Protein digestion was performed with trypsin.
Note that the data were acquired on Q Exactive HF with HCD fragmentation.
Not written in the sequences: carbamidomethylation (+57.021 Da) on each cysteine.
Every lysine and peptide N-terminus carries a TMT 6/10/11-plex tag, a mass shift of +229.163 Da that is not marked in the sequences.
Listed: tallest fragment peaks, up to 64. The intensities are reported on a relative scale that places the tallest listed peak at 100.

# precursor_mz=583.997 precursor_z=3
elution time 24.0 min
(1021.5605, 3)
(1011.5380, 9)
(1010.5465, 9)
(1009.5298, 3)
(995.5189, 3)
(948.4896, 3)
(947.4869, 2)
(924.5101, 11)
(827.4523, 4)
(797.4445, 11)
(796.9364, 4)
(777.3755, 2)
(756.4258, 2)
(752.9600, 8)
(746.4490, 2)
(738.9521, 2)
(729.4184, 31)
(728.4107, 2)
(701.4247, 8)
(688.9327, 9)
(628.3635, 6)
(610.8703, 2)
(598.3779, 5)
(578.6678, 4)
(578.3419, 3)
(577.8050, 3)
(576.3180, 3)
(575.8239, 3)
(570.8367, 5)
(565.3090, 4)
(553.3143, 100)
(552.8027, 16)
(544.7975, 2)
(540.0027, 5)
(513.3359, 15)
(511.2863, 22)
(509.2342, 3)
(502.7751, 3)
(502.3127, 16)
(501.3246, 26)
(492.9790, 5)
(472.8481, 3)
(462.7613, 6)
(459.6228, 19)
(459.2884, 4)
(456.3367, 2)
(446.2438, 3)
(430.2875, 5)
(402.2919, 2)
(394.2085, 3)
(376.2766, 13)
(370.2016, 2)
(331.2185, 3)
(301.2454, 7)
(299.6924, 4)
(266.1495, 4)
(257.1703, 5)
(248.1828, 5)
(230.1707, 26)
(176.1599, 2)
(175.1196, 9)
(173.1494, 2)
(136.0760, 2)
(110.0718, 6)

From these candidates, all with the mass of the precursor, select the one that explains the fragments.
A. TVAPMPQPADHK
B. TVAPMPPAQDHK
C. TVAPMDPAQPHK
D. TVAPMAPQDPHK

B. Matched b and y ions stand at 13 for A, 15 for B, 10 for C and 10 for D.

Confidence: 99%
Interpreted peaks:
- 376.2766: y1
- 513.3359: y2
- 257.1703: y2^2
- 628.3635: y3
- 756.4258: y4
- 827.4523: y5
- 924.5101: y6
- 462.7613: y6^2
- 1021.5605: y7
- 511.2863: y7^2
- 331.2185: b1
- 430.2875: b2
- 501.3246: b3
- 598.3779: b4
- 729.4184: b5
- 370.2016: y4-17^2
- 502.7751: y7-17^2
- 402.2919: a2
- 701.4247: a5
- 266.1495: internal PPA
- 394.2085: internal PPAQ
- 509.2342: internal PPAQD
- 110.0718: Imm-H
- 230.1707: tag ion